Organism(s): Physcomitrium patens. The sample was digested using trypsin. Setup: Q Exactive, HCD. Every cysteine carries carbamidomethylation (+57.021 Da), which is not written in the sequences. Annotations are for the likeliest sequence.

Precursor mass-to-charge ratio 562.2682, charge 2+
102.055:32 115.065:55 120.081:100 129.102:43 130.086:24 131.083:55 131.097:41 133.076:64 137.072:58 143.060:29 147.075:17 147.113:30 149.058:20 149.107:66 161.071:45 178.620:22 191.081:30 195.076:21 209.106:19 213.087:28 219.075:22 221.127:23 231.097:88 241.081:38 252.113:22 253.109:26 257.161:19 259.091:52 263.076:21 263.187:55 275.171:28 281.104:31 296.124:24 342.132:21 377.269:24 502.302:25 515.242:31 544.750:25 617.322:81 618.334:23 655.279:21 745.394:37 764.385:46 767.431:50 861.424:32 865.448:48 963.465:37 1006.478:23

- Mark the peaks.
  {"147.113": "y1", "275.171": "y2", "502.302": "y4", "617.322": "y5", "764.385": "y6", "865.448": "y7", "259.091": "b2", "129.102": "y1-18", "130.086": "y1-17", "257.161": "y2-18", "241.081": "b2-18", "342.132": "b3-18", "102.055": "a1", "231.097": "a2", "120.081": "immonium F"}

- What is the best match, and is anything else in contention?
  EETFDNLQK
Match confidence: confident
Runners-up: n/a

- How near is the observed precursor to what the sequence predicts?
  Computed m/z 562.2669, giving +2.2 ppm error.

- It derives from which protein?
  Large ribosomal subunit protein uL13c (LOC112272952, A0A2K1ITU6), residues 176 to 184.

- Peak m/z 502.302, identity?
  m/z 502.302: y4, the last 4 residues (NLQK), charge 1+.

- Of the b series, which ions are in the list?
  b2.